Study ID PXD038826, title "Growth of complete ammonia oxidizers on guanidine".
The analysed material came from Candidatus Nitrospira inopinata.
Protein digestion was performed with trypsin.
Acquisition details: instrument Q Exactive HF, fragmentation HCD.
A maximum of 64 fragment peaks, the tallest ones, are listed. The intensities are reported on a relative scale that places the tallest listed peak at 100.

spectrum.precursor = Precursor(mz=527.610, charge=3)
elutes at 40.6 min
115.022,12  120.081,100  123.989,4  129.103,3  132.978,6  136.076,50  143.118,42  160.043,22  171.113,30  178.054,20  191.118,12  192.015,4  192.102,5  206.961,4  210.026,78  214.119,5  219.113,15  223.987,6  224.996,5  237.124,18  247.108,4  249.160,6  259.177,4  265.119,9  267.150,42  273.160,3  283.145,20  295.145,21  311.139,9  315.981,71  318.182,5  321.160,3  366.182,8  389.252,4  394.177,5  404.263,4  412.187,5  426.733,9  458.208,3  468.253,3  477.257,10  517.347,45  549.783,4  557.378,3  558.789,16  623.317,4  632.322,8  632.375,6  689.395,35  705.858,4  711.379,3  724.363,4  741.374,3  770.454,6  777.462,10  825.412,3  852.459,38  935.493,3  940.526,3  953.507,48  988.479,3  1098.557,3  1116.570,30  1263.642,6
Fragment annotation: 404.263 -> y(3)+, 517.347 -> y(4)+, 259.177 -> y(4)++, 632.375 -> y(5)+, 689.395 -> y(6)+, 852.459 -> y(7)+, 426.733 -> y(7)++, 953.507 -> y(8)+, 477.257 -> y(8)++, 1116.570 -> y(9)+, 558.789 -> y(9)++, 1263.642 -> y(10)+, 632.322 -> y(10)++, 705.858 -> y(11)++, 741.374 -> y(12)++, 171.113 -> b(2)+, 318.182 -> b(3)+, 129.103 -> y(1)-H2O+, 935.493 -> y(8)-H2O+, 468.253 -> y(8)-H2O++, 1098.557 -> y(9)-H2O+, 549.783 -> y(9)-H2O++, 623.317 -> y(10)-H2O++, 143.118 -> a(2)+, 191.118 -> AF-CO internal, 219.113 -> AF internal, 237.124 -> YT-CO internal, 247.108 -> YT-H2O internal, 265.119 -> YT internal, 267.150 -> FF-CO internal, 283.145 -> FY-CO internal, 295.145 -> FF internal, 311.139 -> FY internal, 366.182 -> AFF internal, 394.177 -> FYT-H2O internal, 412.187 -> FYT internal, 458.208 -> FFY internal, 120.081 -> imm F, 136.076 -> imm Y
Possible peptides:
#1 VAFFYTYGDLRTK (0.99)
Chemical formula: C76H109N17O20; Bonds covered: 10 of 12; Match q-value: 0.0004; Observed mass: 1579.808 Da; Residues the ladder does not order: R11-K13